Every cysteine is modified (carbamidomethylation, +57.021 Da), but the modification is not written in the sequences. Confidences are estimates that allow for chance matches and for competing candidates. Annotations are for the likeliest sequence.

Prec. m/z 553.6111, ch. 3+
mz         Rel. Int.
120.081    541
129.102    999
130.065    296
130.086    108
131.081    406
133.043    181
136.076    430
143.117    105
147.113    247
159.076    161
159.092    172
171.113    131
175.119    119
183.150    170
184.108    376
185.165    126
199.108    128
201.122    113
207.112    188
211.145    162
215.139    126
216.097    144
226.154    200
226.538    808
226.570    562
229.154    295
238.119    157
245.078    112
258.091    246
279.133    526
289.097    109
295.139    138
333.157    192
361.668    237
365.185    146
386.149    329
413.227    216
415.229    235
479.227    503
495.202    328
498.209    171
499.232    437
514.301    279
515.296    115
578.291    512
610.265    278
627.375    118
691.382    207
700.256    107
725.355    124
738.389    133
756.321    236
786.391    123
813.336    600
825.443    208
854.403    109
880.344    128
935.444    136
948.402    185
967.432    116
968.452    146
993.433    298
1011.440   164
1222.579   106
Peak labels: 129.102 y1-H2O, 578.291 y5, 479.227 y4, 184.108 a2, 514.301 y5-CH4SO, 147.113 y1, 415.229 y4-CH4SO, 691.382 y6, 159.092 immonium W, 365.185 y3, 968.452 b8, 935.444 y8, 201.122 y2-NH3, 130.086 y1-NH3, 1222.579 y10
Assignment: NPPKTWDELVNM[Oxidation]AK
Assignment confidence: near certain
Close rivals: none found
Modified residues: oxidation on M12 | Chemical formula: C73H115N19O23S | Matched intensity: 27% | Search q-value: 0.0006 | Precursor neutral mass: 1657.811 Da | Residues whose order the peaks leave open: N1-K4, T5-W6, D7-E8, M12-A13

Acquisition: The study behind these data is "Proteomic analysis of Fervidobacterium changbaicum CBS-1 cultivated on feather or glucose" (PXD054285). The biological material was derived from Fervidobacterium changbaicum. The proteins had been digested by trypsin. Recorded on Orbitrap Exploris 480.